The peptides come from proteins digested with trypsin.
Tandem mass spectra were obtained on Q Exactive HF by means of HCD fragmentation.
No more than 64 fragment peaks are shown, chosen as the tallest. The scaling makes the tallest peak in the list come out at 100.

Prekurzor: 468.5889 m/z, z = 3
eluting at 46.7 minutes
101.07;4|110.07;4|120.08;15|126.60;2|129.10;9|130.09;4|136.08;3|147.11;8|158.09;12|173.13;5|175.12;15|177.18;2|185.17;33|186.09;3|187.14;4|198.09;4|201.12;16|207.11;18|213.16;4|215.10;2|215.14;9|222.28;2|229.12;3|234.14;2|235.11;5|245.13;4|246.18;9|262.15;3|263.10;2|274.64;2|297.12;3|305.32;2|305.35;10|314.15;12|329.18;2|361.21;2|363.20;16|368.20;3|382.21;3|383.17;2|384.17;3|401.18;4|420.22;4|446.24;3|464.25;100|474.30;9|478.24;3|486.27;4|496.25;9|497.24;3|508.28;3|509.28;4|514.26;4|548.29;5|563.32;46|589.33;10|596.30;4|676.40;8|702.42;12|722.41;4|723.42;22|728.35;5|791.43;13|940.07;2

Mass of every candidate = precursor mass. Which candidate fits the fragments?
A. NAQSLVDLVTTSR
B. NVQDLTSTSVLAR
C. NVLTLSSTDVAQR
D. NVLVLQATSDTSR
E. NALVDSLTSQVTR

A
Matched fragment ions of the b and y series: 12 for A, 1 for B, 1 for C, 3 for D and 2 for E.

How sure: near certain
Peak annotations:
464.25  y4
563.32  y5
185.17  LV-28 internal
363.20  y3
201.12  SL internal
175.12  y1
791.43  y7
158.09  a2
314.15  b3
496.25  b5-18
676.40  y6
173.13  SL-28 internal
728.35  b7
245.13  y2-17
213.16  LV internal
596.30  b6-17
401.18  b4
514.26  b5
101.07  imm(Q)
486.27  a5
262.15  y2
297.12  b3-17
446.24  y4-18
497.24  b5-17
229.12  DL internal
186.09  b2
383.17  b4-18
215.10  VD internal
329.18  QSL internal